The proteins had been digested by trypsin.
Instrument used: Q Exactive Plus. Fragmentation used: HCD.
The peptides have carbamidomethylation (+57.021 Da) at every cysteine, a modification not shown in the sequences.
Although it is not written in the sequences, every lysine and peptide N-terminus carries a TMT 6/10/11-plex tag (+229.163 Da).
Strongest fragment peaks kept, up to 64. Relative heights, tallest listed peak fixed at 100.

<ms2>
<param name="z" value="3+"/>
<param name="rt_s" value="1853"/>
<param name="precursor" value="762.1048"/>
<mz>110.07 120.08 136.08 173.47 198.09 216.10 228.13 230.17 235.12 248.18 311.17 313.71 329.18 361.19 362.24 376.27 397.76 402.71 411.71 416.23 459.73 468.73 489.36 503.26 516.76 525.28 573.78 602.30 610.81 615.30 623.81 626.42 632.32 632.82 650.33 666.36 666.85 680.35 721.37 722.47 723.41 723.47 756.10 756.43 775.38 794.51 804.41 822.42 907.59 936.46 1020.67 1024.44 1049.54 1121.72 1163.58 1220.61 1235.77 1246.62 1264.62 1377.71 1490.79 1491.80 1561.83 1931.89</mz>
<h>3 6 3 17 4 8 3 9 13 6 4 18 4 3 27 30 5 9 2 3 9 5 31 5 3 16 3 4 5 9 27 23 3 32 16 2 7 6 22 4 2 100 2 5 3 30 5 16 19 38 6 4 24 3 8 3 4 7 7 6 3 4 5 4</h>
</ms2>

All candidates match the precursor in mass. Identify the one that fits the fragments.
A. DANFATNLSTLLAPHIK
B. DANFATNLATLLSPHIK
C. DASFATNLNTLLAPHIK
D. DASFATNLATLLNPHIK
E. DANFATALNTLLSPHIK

DASFATNLNTLLAPHIK, choice C. Count of matched b and y ions: 17 for A, 8 for B, 24 for C, 15 for D and 8 for E.

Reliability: firm, 99%
What each peak is: y1 376.27, y2 489.36, y3 626.42, y3(2+) 313.71, y4 723.47, y4(2+) 362.24, y5 794.51, y5(2+) 397.76, y6 907.59, y7 1020.67, y8 1121.72, y9 1235.77, b2 416.23, b3 503.26, b4 650.33, b5 721.37, b6 822.42, b7 936.46, b8 1049.54, b9 1163.58, b10 1264.62, b11 1377.71, b12 1490.79, b13 1561.83, b4-H2O 632.32, b6-H2O 804.41, b10-H2O 1246.62, prec-H2O(3+) 756.10, prec-NH3(3+) 756.43, int. TN-H2O 198.09, int. TN 216.10, int. NL 228.13, int. PH 235.12, int. TNL-H2O 311.17, int. TNL 329.18, imm(H) 110.07, imm(F) 120.08, cleaved tag 230.17, b12 isotope 1491.80